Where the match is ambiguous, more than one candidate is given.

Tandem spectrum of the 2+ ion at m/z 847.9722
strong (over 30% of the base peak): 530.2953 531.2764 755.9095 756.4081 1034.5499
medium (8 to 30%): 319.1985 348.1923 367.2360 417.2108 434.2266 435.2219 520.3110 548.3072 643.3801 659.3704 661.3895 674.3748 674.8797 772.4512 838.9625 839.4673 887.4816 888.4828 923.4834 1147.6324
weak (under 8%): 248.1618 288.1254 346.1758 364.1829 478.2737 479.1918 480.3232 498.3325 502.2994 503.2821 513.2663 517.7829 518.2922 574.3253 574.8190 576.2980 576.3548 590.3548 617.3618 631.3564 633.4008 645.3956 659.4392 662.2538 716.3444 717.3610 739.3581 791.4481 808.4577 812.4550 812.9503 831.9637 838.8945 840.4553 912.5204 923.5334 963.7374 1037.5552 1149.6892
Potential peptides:
#1 ALYSLLFDLKPDTAK (99%)
Calculated mass: 1693.9291 Da
Mass error: +0.5 ppm
Matched intensity: 77%
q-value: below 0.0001
Marked peaks:
319.20: y3
346.18: internal LYS-H2O
348.19: b3
364.18: internal LYS
417.21: b4-H2O
434.23: y4
435.22: b4
513.27: y5-H2O
517.78: y9^2+
520.31: a5
530.30: b5-H2O
531.28: y5
548.31: b5
574.33: y10^2+
631.36: b11^2+
643.38: b6-H2O
659.37: y6
661.39: b6
674.37: y12^2+
755.91: y13^2+
756.41: y13^2+ 13C
772.45: y7
808.46: b7
812.46: y14^2+
838.96: p-H2O^2+
839.47: p-NH3^2+
887.48: y8
923.48: b8
1034.55: y9
1147.63: y10

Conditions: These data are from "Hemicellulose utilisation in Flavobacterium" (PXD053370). This sample is of Flavobacterium sp. F52 origin. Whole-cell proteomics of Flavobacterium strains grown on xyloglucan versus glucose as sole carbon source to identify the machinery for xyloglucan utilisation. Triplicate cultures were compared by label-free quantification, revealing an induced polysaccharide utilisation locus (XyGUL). The proteins had been digested by trypsin. Instrument: Orbitrap Fusion.